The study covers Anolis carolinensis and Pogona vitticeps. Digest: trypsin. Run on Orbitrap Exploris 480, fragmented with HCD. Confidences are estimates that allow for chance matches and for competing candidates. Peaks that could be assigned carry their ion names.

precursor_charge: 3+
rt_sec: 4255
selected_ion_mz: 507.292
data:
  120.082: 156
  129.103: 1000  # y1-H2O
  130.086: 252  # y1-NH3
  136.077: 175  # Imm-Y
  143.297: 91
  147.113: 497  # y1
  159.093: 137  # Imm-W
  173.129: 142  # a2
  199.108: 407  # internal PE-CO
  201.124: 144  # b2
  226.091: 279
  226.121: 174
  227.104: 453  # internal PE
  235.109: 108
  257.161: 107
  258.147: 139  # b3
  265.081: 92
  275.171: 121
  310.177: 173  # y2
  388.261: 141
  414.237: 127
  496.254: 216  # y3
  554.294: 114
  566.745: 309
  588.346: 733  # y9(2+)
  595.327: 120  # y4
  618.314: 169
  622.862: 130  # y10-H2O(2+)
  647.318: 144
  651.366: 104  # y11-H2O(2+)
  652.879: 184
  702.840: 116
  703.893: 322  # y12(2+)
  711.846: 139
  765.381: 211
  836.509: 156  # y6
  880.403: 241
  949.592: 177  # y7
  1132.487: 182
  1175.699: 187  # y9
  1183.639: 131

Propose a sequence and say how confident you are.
{"ISGSPEIKIVWYK": 0.99}

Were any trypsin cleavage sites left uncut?
1, on the C-terminal side of K8.

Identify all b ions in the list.
b2 and b3.